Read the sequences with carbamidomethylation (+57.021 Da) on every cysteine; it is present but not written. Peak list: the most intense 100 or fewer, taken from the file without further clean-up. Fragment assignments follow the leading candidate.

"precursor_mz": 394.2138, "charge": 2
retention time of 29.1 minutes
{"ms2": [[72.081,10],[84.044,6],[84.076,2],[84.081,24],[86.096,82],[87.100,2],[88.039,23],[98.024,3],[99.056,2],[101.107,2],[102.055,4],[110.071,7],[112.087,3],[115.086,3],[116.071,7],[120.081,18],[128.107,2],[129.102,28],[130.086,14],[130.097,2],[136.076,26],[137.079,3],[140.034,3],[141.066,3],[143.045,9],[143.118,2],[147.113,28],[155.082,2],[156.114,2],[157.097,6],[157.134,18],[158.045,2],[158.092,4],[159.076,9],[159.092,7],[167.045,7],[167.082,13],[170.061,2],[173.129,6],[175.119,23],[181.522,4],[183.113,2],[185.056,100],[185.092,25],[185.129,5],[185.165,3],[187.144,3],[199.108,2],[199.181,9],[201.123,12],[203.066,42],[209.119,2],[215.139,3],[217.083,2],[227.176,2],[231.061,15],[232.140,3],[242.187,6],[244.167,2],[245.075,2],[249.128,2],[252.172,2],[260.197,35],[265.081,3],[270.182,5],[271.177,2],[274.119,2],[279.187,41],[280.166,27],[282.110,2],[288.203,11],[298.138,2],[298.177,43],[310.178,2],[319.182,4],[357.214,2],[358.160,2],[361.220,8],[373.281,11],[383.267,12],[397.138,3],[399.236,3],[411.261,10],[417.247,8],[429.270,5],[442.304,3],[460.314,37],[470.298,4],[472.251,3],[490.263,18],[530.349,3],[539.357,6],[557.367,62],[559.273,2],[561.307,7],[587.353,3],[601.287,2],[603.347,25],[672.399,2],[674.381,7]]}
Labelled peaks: 147.113 -> y1, 260.197 -> y2, 373.281 -> y3, 460.314 -> y4, 557.367 -> y5, 279.187 -> y5^2, 672.399 -> y6, 231.061 -> b2, 129.102 -> y1-18, 130.086 -> y1-17, 242.187 -> y2-18, 442.304 -> y4-18, 539.357 -> y5-18, 270.182 -> y5-18^2, 397.138 -> b4-18, 88.039 -> a1, 203.066 -> a2, 280.166 -> internal PSI-18, 298.177 -> internal PSI, 411.261 -> internal PSIL, 84.081 -> imm(K-17), 86.096 -> imm(L/I), 101.107 -> imm(K), 87.100 -> imm(L/I)+i
Best candidate: DDPSILK 0.99
PTMs: none
Formula: C34H58N8O13
Monoisotopic mass: 786.4123 Da
Precursor error: +0.9 ppm
Explained intensity: 51%
Cleavages seen: 6 of 6
From protein: Carrier superfamily protein (TGME49_208560, S8FC35)
Location: 409-415
Organism: Toxoplasma gondii
Observed mass: 786.413 Da
Residues the ladder does not order: none

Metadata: The sample was taken from Toxoplasma gondii ME49. Sample conditions: strain: ME49; extract: in-gel tryptic digest. Cleavage enzyme: trypsin. The experiment used Orbitrap Eclipse as its mass spectrometer.